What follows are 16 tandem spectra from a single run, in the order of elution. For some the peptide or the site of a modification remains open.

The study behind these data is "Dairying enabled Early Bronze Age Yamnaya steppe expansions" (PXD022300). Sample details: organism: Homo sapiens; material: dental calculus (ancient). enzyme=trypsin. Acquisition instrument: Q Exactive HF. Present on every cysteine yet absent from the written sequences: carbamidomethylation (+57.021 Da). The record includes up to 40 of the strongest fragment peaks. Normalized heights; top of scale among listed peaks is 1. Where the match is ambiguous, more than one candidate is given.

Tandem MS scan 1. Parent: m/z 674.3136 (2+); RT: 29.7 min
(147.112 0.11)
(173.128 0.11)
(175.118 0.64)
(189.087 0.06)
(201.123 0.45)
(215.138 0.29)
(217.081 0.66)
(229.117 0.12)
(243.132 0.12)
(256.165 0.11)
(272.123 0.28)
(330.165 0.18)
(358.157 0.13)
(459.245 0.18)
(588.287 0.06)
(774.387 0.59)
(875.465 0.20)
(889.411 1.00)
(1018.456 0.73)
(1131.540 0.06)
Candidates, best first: {"TDIEDVSEFHR": "99%"}
Modified residues: none | Mass error: +1.8 ppm | Matched intensity: 87% | Cleavages seen: 7 of 10 | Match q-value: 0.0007 | Observed mass: 1346.613 Da
Peak labels:
(147.112 0.11) = unknown
(173.128 0.11) = unknown
(175.118 0.64) = y1
(189.087 0.06) = a2
(201.123 0.45) = internal DI-CO
(215.138 0.29) = internal IE-CO
(217.081 0.66) = b2
(229.117 0.12) = internal DI
(243.132 0.12) = internal IE
(256.165 0.11) = unknown
(272.123 0.28) = unknown
(330.165 0.18) = b3
(358.157 0.13) = internal DIE
(459.245 0.18) = y3
(588.287 0.06) = y4
(774.387 0.59) = y6
(875.465 0.20) = unknown
(889.411 1.00) = y7
(1018.456 0.73) = y8
(1131.540 0.06) = y9

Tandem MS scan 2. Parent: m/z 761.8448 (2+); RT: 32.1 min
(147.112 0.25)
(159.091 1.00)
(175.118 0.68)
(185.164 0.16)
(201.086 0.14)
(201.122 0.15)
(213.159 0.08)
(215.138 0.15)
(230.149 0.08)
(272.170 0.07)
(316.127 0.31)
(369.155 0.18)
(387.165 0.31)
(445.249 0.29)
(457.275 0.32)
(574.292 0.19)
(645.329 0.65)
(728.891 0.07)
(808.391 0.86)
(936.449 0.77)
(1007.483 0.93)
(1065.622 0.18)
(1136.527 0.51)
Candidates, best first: {"EAWEAQYAEAQAR": "90%"}
Modified residues: none | Mass error: -6.4 ppm | Matched intensity: 82% | Cleavages seen: 9 of 12 | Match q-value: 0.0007 | Observed mass: 1521.675 Da
Peak labels:
(147.112 0.25) = unknown
(159.091 1.00) = immonium W
(175.118 0.68) = y1
(185.164 0.16) = unknown
(201.086 0.14) = b2
(201.122 0.15) = unknown
(213.159 0.08) = unknown
(215.138 0.15) = unknown
(230.149 0.08) = unknown
(272.170 0.07) = unknown
(316.127 0.31) = internal WE
(369.155 0.18) = b3-H2O
(387.165 0.31) = b3
(445.249 0.29) = y4
(457.275 0.32) = unknown
(574.292 0.19) = y5
(645.329 0.65) = y6
(728.891 0.07) = unknown
(808.391 0.86) = y7
(936.449 0.77) = y8
(1007.483 0.93) = y9
(1065.622 0.18) = unknown
(1136.527 0.51) = y10

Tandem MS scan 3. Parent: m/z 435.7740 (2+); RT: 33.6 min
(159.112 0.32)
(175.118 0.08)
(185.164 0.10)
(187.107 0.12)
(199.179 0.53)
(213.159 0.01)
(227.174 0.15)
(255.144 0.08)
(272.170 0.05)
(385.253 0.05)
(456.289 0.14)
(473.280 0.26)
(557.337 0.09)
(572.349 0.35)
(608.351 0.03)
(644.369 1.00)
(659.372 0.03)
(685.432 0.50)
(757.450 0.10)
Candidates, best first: {"LLSTALPR": "99%"}
Modified residues: none | Mass error: -0.0 ppm | Matched intensity: 57% | Cleavages seen: 7 of 7 | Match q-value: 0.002 | Observed mass: 869.533 Da
Peak labels:
(159.112 0.32) = unknown
(175.118 0.08) = y1
(185.164 0.10) = unknown
(187.107 0.12) = unknown
(199.179 0.53) = a2
(213.159 0.01) = unknown
(227.174 0.15) = b2
(255.144 0.08) = y2-NH3
(272.170 0.05) = y2
(385.253 0.05) = y3
(456.289 0.14) = y4
(473.280 0.26) = unknown
(557.337 0.09) = y5
(572.349 0.35) = unknown
(608.351 0.03) = unknown
(644.369 1.00) = y6
(659.372 0.03) = unknown
(685.432 0.50) = unknown
(757.450 0.10) = y7

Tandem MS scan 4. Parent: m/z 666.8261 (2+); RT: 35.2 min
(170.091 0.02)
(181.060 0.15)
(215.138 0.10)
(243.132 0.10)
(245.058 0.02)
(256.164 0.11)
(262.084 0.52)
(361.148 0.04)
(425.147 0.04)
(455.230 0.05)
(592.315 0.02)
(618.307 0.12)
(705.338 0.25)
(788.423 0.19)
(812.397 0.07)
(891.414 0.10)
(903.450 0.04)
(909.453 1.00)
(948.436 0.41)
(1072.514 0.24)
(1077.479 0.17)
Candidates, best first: {"AALEGWSGEDVAK": "90%"}
Modified residues: none | Mass error: +1.4 ppm | Matched intensity: 31% | Cleavages seen: 5 of 12 | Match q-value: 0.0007 | Observed mass: 1331.638 Da
Peak labels:
(170.091 0.02) = unknown
(181.060 0.15) = unknown
(215.138 0.10) = unknown
(243.132 0.10) = unknown
(245.058 0.02) = unknown
(256.164 0.11) = b3
(262.084 0.52) = unknown
(361.148 0.04) = unknown
(425.147 0.04) = unknown
(455.230 0.05) = unknown
(592.315 0.02) = unknown
(618.307 0.12) = y6
(705.338 0.25) = y7
(788.423 0.19) = unknown
(812.397 0.07) = unknown
(891.414 0.10) = y8
(903.450 0.04) = unknown
(909.453 1.00) = unknown
(948.436 0.41) = y9
(1072.514 0.24) = unknown
(1077.479 0.17) = y10

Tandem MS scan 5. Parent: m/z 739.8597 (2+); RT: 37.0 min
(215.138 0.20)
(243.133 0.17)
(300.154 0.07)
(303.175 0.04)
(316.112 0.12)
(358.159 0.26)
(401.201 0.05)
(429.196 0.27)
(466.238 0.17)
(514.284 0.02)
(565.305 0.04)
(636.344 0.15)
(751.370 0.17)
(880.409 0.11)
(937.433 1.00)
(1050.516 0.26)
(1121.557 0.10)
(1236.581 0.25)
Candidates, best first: {"IEDELGDAAVYAGR": "90%"}
Modified residues: none | Mass error: -0.0 ppm | Matched intensity: 42% | Cleavages seen: 6 of 13 | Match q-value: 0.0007 | Observed mass: 1477.705 Da
Peak labels:
(215.138 0.20) = a2
(243.133 0.17) = b2
(300.154 0.07) = internal ELG
(303.175 0.04) = y3
(316.112 0.12) = unknown
(358.159 0.26) = b3
(401.201 0.05) = unknown
(429.196 0.27) = unknown
(466.238 0.17) = y4
(514.284 0.02) = unknown
(565.305 0.04) = y5
(636.344 0.15) = y6
(751.370 0.17) = unknown
(880.409 0.11) = unknown
(937.433 1.00) = unknown
(1050.516 0.26) = unknown
(1121.557 0.10) = y11
(1236.581 0.25) = y12

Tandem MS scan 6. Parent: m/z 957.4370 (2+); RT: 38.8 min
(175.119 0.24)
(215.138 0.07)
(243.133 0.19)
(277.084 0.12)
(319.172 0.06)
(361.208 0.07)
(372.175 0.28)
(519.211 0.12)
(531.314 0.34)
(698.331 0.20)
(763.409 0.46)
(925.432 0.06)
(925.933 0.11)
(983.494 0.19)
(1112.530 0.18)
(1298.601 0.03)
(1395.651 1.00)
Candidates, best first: {"LEEM(ox)PGEEGYPAYLGSR": "99%"}
Modified residues: oxidation on M4 | Mass error: +4.3 ppm | Matched intensity: 89% | Cleavages seen: 9 of 16 | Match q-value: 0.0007 | Observed mass: 1912.859 Da
Peak labels:
(175.119 0.24) = y1
(215.138 0.07) = a2
(243.133 0.19) = b2
(277.084 0.12) = internal EM(ox)
(319.172 0.06) = y3
(361.208 0.07) = unknown
(372.175 0.28) = b3
(519.211 0.12) = b4
(531.314 0.34) = unknown
(698.331 0.20) = y13²⁺
(763.409 0.46) = y7
(925.432 0.06) = parent-CH4SO²⁺
(925.933 0.11) = parent-CH4SO²⁺ iso1
(983.494 0.19) = y9
(1112.530 0.18) = y10
(1298.601 0.03) = y12
(1395.651 1.00) = y13

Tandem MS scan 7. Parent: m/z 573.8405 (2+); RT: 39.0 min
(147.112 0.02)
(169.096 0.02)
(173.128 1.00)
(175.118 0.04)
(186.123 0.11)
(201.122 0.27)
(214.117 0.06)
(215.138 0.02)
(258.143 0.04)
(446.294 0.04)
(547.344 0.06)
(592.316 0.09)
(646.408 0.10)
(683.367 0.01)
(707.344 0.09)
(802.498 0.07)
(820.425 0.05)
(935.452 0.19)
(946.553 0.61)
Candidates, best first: {"TVGSGVVTSIVK": "99%"}
Modified residues: none | Mass error: +0.7 ppm | Matched intensity: 77% | Cleavages seen: 7 of 11 | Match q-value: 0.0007 | Observed mass: 1145.666 Da
Peak labels:
(147.112 0.02) = y1
(169.096 0.02) = unknown
(173.128 1.00) = a2
(175.118 0.04) = unknown
(186.123 0.11) = unknown
(201.122 0.27) = b2
(214.117 0.06) = unknown
(215.138 0.02) = unknown
(258.143 0.04) = b3
(446.294 0.04) = y4
(547.344 0.06) = y5
(592.316 0.09) = unknown
(646.408 0.10) = y6
(683.367 0.01) = b8-H2O
(707.344 0.09) = unknown
(802.498 0.07) = y8
(820.425 0.05) = unknown
(935.452 0.19) = unknown
(946.553 0.61) = y10

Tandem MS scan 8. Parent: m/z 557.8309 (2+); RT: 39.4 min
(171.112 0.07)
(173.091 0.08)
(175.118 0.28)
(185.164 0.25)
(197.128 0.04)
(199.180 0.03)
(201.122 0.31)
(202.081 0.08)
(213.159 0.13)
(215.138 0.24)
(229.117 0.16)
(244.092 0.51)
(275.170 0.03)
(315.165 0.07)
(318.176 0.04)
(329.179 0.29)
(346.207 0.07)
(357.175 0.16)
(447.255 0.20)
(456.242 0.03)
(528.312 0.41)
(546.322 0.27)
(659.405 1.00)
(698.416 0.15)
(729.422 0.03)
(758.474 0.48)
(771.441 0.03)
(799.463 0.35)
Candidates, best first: {"GADLVIVTAGAK": "90%"}
Modified residues: none | Mass error: +7.1 ppm | Matched intensity: 76% | Cleavages seen: 7 of 11 | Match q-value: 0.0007 | Observed mass: 1113.647 Da
Peak labels:
(171.112 0.07) = unknown
(173.091 0.08) = internal TA
(175.118 0.28) = unknown
(185.164 0.25) = internal LV-CO
(197.128 0.04) = unknown
(199.180 0.03) = unknown
(201.122 0.31) = y2-NH3
(202.081 0.08) = unknown
(213.159 0.13) = internal LV
(215.138 0.24) = unknown
(229.117 0.16) = internal DL
(244.092 0.51) = b3
(275.170 0.03) = y3
(315.165 0.07) = unknown
(318.176 0.04) = unknown
(329.179 0.29) = y4-NH3
(346.207 0.07) = y4
(357.175 0.16) = b4
(447.255 0.20) = y5
(456.242 0.03) = b5
(528.312 0.41) = y6-H2O
(546.322 0.27) = y6
(659.405 1.00) = y7
(698.416 0.15) = unknown
(729.422 0.03) = unknown
(758.474 0.48) = y8
(771.441 0.03) = unknown
(799.463 0.35) = unknown

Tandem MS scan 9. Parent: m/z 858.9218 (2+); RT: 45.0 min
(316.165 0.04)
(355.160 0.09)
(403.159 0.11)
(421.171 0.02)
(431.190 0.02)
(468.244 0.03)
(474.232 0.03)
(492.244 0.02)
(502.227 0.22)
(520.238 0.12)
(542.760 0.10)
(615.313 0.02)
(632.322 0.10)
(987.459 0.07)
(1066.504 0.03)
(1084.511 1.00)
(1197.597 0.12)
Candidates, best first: {"ADFSVIPPEEPATSEK": "90%"}
Modified residues: none | Mass error: +2.1 ppm | Matched intensity: 90% | Cleavages seen: 5 of 15 | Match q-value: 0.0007 | Observed mass: 1715.829 Da
Peak labels:
(316.165 0.04) = unknown
(355.160 0.09) = unknown
(403.159 0.11) = b4-H2O
(421.171 0.02) = b4
(431.190 0.02) = unknown
(468.244 0.03) = unknown
(474.232 0.03) = unknown
(492.244 0.02) = a5
(502.227 0.22) = b5-H2O
(520.238 0.12) = b5
(542.760 0.10) = y10²⁺
(615.313 0.02) = b6-H2O
(632.322 0.10) = y6
(987.459 0.07) = y9
(1066.504 0.03) = y10-H2O
(1084.511 1.00) = y10
(1197.597 0.12) = y11

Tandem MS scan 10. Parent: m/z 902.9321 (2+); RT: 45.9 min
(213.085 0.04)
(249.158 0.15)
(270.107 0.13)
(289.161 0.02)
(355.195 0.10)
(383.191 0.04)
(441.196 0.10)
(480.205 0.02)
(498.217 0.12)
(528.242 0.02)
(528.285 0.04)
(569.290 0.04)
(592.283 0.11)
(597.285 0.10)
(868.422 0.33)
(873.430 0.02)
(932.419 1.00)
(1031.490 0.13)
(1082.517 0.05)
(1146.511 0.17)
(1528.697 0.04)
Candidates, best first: {"YIGPDIDVPAGDM(ox)GVGGR": "90%"}
Modified residues: oxidation on M13 | Mass error: +1.9 ppm | Matched intensity: 86% | Cleavages seen: 6 of 17 | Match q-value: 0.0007 | Observed mass: 1803.850 Da
Peak labels:
(213.085 0.04) = internal PD
(249.158 0.15) = a2
(270.107 0.13) = internal GPD
(289.161 0.02) = y3
(355.195 0.10) = unknown
(383.191 0.04) = internal IGPD
(441.196 0.10) = internal PDID
(480.205 0.02) = unknown
(498.217 0.12) = unknown
(528.242 0.02) = b5-H2O
(528.285 0.04) = y6-CH4SO
(569.290 0.04) = unknown
(592.283 0.11) = y6
(597.285 0.10) = unknown
(868.422 0.33) = y10-CH4SO
(873.430 0.02) = b8
(932.419 1.00) = y10
(1031.490 0.13) = y11
(1082.517 0.05) = y12-CH4SO
(1146.511 0.17) = y12
(1528.697 0.04) = y16

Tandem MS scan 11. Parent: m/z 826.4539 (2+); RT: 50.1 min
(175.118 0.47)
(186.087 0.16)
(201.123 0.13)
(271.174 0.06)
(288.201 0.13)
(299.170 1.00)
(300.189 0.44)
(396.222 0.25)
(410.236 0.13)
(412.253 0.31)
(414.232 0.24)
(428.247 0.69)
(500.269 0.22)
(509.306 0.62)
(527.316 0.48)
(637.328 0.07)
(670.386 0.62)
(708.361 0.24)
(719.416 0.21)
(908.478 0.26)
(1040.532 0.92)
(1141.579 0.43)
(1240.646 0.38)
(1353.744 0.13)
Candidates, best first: {"NAIIVTPSADPDIAVR": "65%", "NAIIVTPSADPDLAVR": "20%"}
Observed mass: 1650.893 Da
Peak labels (first sequence):
(175.118 0.47) = y1
(186.087 0.16) = b2
(201.123 0.13) = internal VT
(271.174 0.06) = a3
(288.201 0.13) = unknown
(299.170 1.00) = b3
(300.189 0.44) = unknown
(396.222 0.25) = unknown
(410.236 0.13) = unknown
(412.253 0.31) = b4
(414.232 0.24) = unknown
(428.247 0.69) = unknown
(500.269 0.22) = unknown
(509.306 0.62) = unknown
(527.316 0.48) = unknown
(637.328 0.07) = unknown
(670.386 0.62) = y6
(708.361 0.24) = unknown
(719.416 0.21) = unknown
(908.478 0.26) = unknown
(1040.532 0.92) = y10
(1141.579 0.43) = y11
(1240.646 0.38) = y12
(1353.744 0.13) = unknown

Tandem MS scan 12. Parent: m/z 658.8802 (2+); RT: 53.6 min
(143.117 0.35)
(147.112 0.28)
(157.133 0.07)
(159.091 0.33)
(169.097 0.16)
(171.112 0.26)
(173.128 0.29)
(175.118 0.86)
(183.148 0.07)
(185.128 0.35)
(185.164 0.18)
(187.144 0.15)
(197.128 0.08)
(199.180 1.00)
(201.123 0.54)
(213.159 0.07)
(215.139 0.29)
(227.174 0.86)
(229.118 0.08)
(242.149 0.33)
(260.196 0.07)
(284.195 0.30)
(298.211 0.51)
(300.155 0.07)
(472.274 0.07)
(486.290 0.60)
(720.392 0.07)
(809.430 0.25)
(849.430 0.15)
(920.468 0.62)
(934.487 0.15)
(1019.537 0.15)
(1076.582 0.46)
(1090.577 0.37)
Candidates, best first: {"LIGLAEAYPELK": "99%"}
Modified residues: none | Mass error: +5.4 ppm | Matched intensity: 54% | Cleavages seen: 8 of 11 | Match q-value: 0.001 | Observed mass: 1315.746 Da
Peak labels:
(143.117 0.35) = internal IG-CO
(147.112 0.28) = y1
(157.133 0.07) = internal LA-CO
(159.091 0.33) = unknown
(169.097 0.16) = unknown
(171.112 0.26) = internal IG
(173.128 0.29) = unknown
(175.118 0.86) = unknown
(183.148 0.07) = unknown
(185.128 0.35) = internal LA
(185.164 0.18) = unknown
(187.144 0.15) = unknown
(197.128 0.08) = unknown
(199.180 1.00) = a2
(201.123 0.54) = unknown
(213.159 0.07) = unknown
(215.139 0.29) = unknown
(227.174 0.86) = b2
(229.118 0.08) = unknown
(242.149 0.33) = internal GLA
(260.196 0.07) = y2
(284.195 0.30) = b3
(298.211 0.51) = unknown
(300.155 0.07) = unknown
(472.274 0.07) = unknown
(486.290 0.60) = y4
(720.392 0.07) = y6
(809.430 0.25) = unknown
(849.430 0.15) = y7
(920.468 0.62) = y8
(934.487 0.15) = unknown
(1019.537 0.15) = unknown
(1076.582 0.46) = unknown
(1090.577 0.37) = y10

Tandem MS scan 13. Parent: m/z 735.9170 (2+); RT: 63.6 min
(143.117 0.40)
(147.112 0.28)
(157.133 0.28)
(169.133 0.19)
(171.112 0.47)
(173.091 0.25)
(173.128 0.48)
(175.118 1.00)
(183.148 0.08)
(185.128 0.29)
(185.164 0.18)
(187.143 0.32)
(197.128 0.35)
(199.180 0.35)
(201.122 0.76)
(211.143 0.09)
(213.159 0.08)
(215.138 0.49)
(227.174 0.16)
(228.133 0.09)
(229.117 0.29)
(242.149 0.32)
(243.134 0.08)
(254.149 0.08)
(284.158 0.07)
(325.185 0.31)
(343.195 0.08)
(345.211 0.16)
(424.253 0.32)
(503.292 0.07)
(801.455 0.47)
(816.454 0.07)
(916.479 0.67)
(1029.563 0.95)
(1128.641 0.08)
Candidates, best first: {"GLATVLDANISGLAR": "99%"}
Modified residues: none | Mass error: -0.5 ppm | Matched intensity: 74% | Cleavages seen: 8 of 14 | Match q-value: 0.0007 | Observed mass: 1469.819 Da
Peak labels:
(143.117 0.40) = a2
(147.112 0.28) = unknown
(157.133 0.28) = internal LA-CO
(169.133 0.19) = unknown
(171.112 0.47) = b2
(173.091 0.25) = internal AT
(173.128 0.48) = internal TV-CO
(175.118 1.00) = y1
(183.148 0.08) = unknown
(185.128 0.29) = internal LA
(185.164 0.18) = internal VL-CO
(187.143 0.32) = unknown
(197.128 0.35) = unknown
(199.180 0.35) = unknown
(201.122 0.76) = internal TV
(211.143 0.09) = unknown
(213.159 0.08) = internal VL
(215.138 0.49) = unknown
(227.174 0.16) = unknown
(228.133 0.09) = internal NI
(229.117 0.29) = internal LD
(242.149 0.32) = b3
(243.134 0.08) = unknown
(254.149 0.08) = unknown
(284.158 0.07) = unknown
(325.185 0.31) = b4-H2O
(343.195 0.08) = b4
(345.211 0.16) = unknown
(424.253 0.32) = b5-H2O
(503.292 0.07) = y5
(801.455 0.47) = y8
(816.454 0.07) = unknown
(916.479 0.67) = y9
(1029.563 0.95) = y10
(1128.641 0.08) = y11

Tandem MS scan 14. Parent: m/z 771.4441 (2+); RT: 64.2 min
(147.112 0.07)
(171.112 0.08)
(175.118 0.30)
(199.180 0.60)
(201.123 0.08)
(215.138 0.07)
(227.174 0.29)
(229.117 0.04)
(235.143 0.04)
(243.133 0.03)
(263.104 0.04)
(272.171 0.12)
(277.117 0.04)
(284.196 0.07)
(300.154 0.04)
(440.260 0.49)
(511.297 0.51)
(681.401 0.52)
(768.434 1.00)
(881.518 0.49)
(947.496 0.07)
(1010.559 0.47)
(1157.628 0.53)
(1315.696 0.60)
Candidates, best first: {"LLGTFELSGIAPAPR": "90%"}
Modified residues: none | Mass error: +8.0 ppm | Matched intensity: 96% | Cleavages seen: 11 of 14 | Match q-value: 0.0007 | Observed mass: 1540.874 Da
Peak labels:
(147.112 0.07) = unknown
(171.112 0.08) = internal LG
(175.118 0.30) = y1
(199.180 0.60) = a2
(201.123 0.08) = internal LS
(215.138 0.07) = internal EL-CO
(227.174 0.29) = b2
(229.117 0.04) = unknown
(235.143 0.04) = unknown
(243.133 0.03) = internal EL
(263.104 0.04) = unknown
(272.171 0.12) = y2
(277.117 0.04) = internal FE
(284.196 0.07) = b3
(300.154 0.04) = unknown
(440.260 0.49) = y4
(511.297 0.51) = y5
(681.401 0.52) = y7
(768.434 1.00) = y8
(881.518 0.49) = y9
(947.496 0.07) = unknown
(1010.559 0.47) = y10
(1157.628 0.53) = y11
(1315.696 0.60) = y13

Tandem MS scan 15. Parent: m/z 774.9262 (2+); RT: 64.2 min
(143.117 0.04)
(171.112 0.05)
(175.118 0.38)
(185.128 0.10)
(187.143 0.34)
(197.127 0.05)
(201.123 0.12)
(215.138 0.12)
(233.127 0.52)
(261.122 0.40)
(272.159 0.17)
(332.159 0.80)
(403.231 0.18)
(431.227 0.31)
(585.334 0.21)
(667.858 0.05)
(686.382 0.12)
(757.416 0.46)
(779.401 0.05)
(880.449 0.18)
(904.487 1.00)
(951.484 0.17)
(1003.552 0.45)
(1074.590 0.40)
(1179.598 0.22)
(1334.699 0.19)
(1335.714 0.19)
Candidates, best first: {"TIPYAVFATPELAR": "99%"}
Modified residues: none | Mass error: +2.0 ppm | Matched intensity: 82% | Cleavages seen: 8 of 13 | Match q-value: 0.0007 | Observed mass: 1547.838 Da
Peak labels:
(143.117 0.04) = internal AV-CO
(171.112 0.05) = internal AV
(175.118 0.38) = y1
(185.128 0.10) = internal LA
(187.143 0.34) = a2
(197.127 0.05) = b2-H2O
(201.123 0.12) = unknown
(215.138 0.12) = b2
(233.127 0.52) = internal PY-CO
(261.122 0.40) = internal PY
(272.159 0.17) = unknown
(332.159 0.80) = internal PYA
(403.231 0.18) = unknown
(431.227 0.31) = internal PYAV
(585.334 0.21) = y5
(667.858 0.05) = y12²⁺
(686.382 0.12) = y6
(757.416 0.46) = y7
(779.401 0.05) = unknown
(880.449 0.18) = unknown
(904.487 1.00) = y8
(951.484 0.17) = unknown
(1003.552 0.45) = y9
(1074.590 0.40) = y10
(1179.598 0.22) = unknown
(1334.699 0.19) = y12
(1335.714 0.19) = unknown

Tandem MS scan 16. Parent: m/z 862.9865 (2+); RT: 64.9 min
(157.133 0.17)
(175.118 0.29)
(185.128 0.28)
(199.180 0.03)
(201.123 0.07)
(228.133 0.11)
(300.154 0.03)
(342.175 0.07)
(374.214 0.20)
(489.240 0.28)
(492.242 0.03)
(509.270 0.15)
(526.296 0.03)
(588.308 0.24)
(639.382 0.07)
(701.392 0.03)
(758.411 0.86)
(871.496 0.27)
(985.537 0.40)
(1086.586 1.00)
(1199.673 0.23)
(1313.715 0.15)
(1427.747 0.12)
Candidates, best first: {"ALLNNLSNLGLVEQAR": "90%"}
Modified residues: none | Mass error: +0.2 ppm | Matched intensity: 58% | Cleavages seen: 7 of 15 | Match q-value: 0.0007 | Observed mass: 1723.958 Da
Peak labels:
(157.133 0.17) = a2
(175.118 0.29) = y1
(185.128 0.28) = b2
(199.180 0.03) = unknown
(201.123 0.07) = internal LS
(228.133 0.11) = internal LN
(300.154 0.03) = unknown
(342.175 0.07) = internal LNN
(374.214 0.20) = y3
(489.240 0.28) = unknown
(492.242 0.03) = unknown
(509.270 0.15) = b5-NH3
(526.296 0.03) = b5
(588.308 0.24) = unknown
(639.382 0.07) = b6
(701.392 0.03) = unknown
(758.411 0.86) = unknown
(871.496 0.27) = unknown
(985.537 0.40) = unknown
(1086.586 1.00) = y10
(1199.673 0.23) = y11
(1313.715 0.15) = y12
(1427.747 0.12) = y13